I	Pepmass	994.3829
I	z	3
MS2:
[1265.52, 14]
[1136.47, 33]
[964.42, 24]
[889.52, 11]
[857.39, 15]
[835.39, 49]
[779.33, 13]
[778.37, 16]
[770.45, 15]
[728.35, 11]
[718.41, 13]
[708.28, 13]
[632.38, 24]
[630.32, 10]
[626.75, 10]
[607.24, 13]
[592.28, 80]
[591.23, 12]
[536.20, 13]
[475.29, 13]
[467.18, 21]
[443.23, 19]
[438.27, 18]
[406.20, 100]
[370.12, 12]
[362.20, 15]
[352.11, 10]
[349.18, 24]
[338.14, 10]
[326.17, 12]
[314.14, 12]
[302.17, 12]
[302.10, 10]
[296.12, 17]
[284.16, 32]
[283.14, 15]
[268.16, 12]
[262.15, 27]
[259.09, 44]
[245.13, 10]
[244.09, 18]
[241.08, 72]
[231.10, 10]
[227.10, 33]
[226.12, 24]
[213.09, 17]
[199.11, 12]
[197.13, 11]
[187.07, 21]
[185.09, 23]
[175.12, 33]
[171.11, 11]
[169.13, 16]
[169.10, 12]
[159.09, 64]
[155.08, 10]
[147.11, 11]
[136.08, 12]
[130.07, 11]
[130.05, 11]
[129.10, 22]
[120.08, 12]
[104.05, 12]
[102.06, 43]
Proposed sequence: TTVLS[Phospho]DEEMGGEEEEEGDEGWWGSSR
ID confidence: fair
Alternative assignments: TT[Phospho]VLSDEEMGGEEEEEGDEGWWGSSR (speculative); T[Phospho]TVLSDEEMGGEEEEEGDEGWWGSSR (speculative)
The doubt is over which residue is modified.
From protein: Sas10/Utp3 family protein (NCU00301, Q7RZR3)
Organism: Neurospora crassa
Precursor neutral mass: 2980.127 Da
Annotated peaks (best match):
102.06: Imm-E
104.05: Imm-M
159.09: Imm-W
175.12: y1
185.09: b2-H2O
187.07: int(GE)
231.10: int(EE-CO)
241.08: int(EE-H2O)
245.13: y2-NH3
259.09: int(EE)
262.15: y2
284.16: b3-H2O
302.10: int(EGD)
302.17: b3
349.18: y3
406.20: y4
592.28: y5
728.35: b7-H3PO4
778.37: y6
835.39: y7
857.39: b8-H3PO4
964.42: y8
1136.47: y10
1265.52: y11

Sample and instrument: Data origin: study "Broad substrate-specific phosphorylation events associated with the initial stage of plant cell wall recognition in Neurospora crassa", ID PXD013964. The sample analysed here came from Neurospora crassa. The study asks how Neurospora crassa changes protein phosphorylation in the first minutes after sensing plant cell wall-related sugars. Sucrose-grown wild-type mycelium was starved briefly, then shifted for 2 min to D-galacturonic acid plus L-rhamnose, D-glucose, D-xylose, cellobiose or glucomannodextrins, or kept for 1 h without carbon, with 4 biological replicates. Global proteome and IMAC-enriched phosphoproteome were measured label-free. Conditions of this sample: strain: FGSC 2489; genotype: wild type; medium: Vogel's salts, pre-grown on 2% sucrose; treatment: D-galacturonic acid + L-rhamnose; dose: 1 mM each; time: 2 minute; extract: IMAC phosphopeptide enrichment. The digest was prepared with trypsin. Acquisition was done on Q Exactive.